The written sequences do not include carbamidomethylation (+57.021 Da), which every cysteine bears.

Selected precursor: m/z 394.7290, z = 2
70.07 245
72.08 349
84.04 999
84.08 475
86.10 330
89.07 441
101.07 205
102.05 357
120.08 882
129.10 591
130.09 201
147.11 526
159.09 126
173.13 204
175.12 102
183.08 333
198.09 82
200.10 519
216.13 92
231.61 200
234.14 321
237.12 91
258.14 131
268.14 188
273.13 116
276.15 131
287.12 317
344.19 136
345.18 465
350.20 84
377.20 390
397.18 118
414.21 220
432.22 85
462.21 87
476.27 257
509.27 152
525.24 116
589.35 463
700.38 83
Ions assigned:
y1 +K	147.11
y2 +E	276.15
y3 +T	377.20
y4 +V	476.27
y5 +I	589.35
b2 +AQ	200.10
y1-H2O	129.10
y1-NH3	130.09
y2-H2O	258.14
y6-NH3	700.38
y6-H2O++	350.20
b2-NH3	183.08
imm. V	72.08
imm. E-H2O	84.04
imm. K-NH3	84.08
imm. L/I	86.10
imm. Q	101.07
imm. E	102.05
Putative peptide: AQIVTEK
Match confidence: confident, 99%
Not ruled out: n/a
Modified residues: none
Elemental formula: C34H61N9O12
Theoretical neutral mass: 787.4440 Da
Error: -0.7 ppm
Matched intensity: 57%
Bonds covered: 5 of 6
Observed mass: 787.443 Da

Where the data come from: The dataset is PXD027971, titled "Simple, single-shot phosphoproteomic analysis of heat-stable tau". The study covers Macaca mulatta and Rattus norvegicus. Recorded for this sample: material: dorsolateral prefrontal cortex; time: 15.5 years of age; age group: young; extract: heat-stable fraction, total lysate (unenriched). Proteolysis: trypsin. Recorded on Q Exactive.